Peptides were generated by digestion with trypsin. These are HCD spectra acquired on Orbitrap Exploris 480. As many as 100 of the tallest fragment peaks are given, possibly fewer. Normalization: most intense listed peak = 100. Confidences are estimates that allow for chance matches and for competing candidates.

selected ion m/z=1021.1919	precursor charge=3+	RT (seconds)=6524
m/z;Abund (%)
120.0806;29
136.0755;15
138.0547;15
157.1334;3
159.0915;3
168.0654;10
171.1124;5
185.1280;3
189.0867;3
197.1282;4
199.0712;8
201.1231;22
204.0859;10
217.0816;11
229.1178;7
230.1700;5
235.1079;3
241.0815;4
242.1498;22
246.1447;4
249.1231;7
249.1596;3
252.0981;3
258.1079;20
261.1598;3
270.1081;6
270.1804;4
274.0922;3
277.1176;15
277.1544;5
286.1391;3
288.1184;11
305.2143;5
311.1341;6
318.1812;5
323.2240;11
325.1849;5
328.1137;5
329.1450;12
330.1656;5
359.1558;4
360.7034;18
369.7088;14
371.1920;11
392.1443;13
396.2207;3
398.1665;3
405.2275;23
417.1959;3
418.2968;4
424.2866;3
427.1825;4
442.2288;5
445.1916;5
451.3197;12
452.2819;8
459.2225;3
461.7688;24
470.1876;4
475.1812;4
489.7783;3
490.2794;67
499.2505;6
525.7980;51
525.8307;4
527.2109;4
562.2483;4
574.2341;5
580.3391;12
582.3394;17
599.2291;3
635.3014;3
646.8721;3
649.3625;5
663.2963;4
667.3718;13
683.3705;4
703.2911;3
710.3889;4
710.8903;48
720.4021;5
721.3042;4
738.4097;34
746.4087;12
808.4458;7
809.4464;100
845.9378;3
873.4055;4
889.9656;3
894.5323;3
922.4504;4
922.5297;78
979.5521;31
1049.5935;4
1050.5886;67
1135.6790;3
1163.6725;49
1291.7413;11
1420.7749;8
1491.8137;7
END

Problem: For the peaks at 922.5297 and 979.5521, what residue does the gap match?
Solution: The residue mass of glycine (G) is 57.0215, which matches the gap of 57.0224.

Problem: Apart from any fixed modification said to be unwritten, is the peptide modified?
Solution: Yes, the peptide is modified: a TMTpro tag on the N-terminus.

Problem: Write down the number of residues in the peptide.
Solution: A total of 26 residues.

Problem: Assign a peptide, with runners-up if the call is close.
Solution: (tmtpro)-FQSAAIGALQEASEAYLVGLFEDTNL
Conf.: 99%

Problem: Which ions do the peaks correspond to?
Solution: 120.08 F immonium; 136.08 Y immonium; 157.13 int AI-CO; 171.11 int IG; 185.13 int AI; 189.09 int SE-CO; 199.07 int SE-H2O; 217.08 int SE; 229.12 y2-NH3+; 235.11 int AY; 242.15 int LQ; 246.14 y2+; 249.12 int FE-CO; 249.16 int YL-CO; 258.11 int QE; 261.16 int LF; 270.11 int EAS-H2O; 270.18 int LVG; 277.12 int FE; 277.15 int YL; 288.12 int EAS; 305.21 tag ion; 311.13 int QEA-H2O; 318.18 int GLF; 329.15 int QEA; 330.17 y3-NH3+; 359.16 int ASEA; 371.19 int LQE; 392.14 int FED; 424.29 a1+; 442.23 int ALQE; 445.19 y4-NH3+; 452.28 b1+; 574.23 y5-NH3+; 580.34 b2+; 649.36 b3-H2O+; 667.37 b3+; 720.40 b4-H2O+; 721.30 y6-NH3+; 738.41 b4+; 809.45 b5+; 894.53 a6+; 922.53 b6+; 979.55 b7+; 1050.59 b8+; 1135.68 a9+; 1163.67 b9+; 1291.74 b10+; 1420.77 b11+; 1491.81 b12+

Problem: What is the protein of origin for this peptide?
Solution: Histone H3.3 (H3-3A, P84243), residues 85 to 110.

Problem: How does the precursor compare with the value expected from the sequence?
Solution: Error -2.5 ppm vs. calculated m/z 1021.1945.

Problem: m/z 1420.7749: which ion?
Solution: At m/z 1420.7749 the ion is b11+, which denotes the first 11 residues (FQSAAIGALQE), charge 1+.

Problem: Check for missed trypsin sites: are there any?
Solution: Zero.